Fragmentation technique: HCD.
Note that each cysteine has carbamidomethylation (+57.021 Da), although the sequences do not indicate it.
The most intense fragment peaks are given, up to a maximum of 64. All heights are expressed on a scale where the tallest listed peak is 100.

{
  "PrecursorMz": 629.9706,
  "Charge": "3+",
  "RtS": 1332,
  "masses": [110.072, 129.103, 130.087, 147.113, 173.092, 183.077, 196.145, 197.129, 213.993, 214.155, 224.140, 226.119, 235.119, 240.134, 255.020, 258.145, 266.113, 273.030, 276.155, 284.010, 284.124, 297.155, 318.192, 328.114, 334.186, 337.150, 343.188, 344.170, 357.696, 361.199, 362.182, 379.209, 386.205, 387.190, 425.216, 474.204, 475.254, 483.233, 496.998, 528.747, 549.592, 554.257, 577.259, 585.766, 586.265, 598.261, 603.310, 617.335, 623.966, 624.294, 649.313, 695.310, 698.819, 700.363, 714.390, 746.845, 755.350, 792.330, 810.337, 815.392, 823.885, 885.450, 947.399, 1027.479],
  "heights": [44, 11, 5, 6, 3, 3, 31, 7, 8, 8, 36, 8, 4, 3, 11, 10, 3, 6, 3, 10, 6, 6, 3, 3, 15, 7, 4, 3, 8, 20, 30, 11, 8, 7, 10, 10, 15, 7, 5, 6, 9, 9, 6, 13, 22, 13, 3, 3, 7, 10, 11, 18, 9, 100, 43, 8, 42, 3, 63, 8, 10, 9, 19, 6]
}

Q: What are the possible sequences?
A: QLHPDRNPDDPQAQEK (confidence 99%)

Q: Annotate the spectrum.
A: y1 147.113, y2 276.155, y4 475.254, y5 603.310, y6 700.363, y7 815.392, y9 1027.479, y11^2+ 649.313, y13^2+ 755.350, y14^2+ 823.885, y14^3+ 549.592, b3 379.209, y1-H2O 129.103, y1-NH3 130.087, y2-H2O 258.145, y3-H2O 386.205, y3-NH3 387.190, y13-NH3^2+ 746.845, b2-H2O 224.140, b3-H2O 361.199, b3-NH3 362.182, b9-NH3^2+ 528.747, b10-H2O^2+ 585.766, b10-NH3^2+ 586.265, b12-NH3^2+ 698.819, a2 214.155, parent-H2O^3+ 623.966, parent-NH3^3+ 624.294, internal-PQ 226.119, internal-HP 235.119, internal-PQA 297.155, internal-PDD 328.114, internal-PQAQ 425.216, internal-PDRN 483.233, internal-PQAQE 554.257, internal-PDRNPD 695.310, immonium H 110.072